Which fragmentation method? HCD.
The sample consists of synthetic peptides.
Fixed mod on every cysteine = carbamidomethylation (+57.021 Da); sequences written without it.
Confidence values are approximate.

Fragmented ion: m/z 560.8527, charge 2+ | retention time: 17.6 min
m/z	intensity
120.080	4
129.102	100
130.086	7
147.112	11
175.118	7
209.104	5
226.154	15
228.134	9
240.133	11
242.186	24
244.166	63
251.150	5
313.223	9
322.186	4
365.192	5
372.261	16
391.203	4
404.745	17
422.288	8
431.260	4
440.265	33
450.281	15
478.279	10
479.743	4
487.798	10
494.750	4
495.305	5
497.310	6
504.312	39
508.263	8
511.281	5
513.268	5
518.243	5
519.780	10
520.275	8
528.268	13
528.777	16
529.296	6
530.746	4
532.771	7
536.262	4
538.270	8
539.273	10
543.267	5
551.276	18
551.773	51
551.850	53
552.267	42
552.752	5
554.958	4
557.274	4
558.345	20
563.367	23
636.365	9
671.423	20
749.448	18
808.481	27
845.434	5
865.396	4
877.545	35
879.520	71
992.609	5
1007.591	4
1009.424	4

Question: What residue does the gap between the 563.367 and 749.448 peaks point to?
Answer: Spacing 186.081 -> tryptophan (W), residue mass 186.079.

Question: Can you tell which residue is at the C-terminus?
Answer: The residue is lysine (K).

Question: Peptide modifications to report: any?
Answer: No reportable modification.

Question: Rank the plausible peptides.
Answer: IKAHLWKPK (0.99)

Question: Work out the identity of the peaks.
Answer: y1-H2O+ = 129.102 | y7+ = 879.520 | y2+ = 244.166 | precursor-H2O++ = 551.850 | y8++ = 504.312 | b7+ = 877.545 | y7++ = 440.265 | y6+ = 808.481 | b2+ = 242.186 | b5+ = 563.367 | y5+ = 671.423 | y4+ = 558.345 | b6+ = 749.448 | y6++ = 404.745 | y3+ = 372.261 | b4+ = 450.281 | y2-H2O+ = 226.154 | y1+ = 147.112 | b8++ = 487.798 | b3+ = 313.223 | a4+ = 422.288 | internal AHLW = 508.263 | y1-NH3+ = 130.086 | internal HL = 251.150 | internal AH = 209.104 | internal AHL = 322.186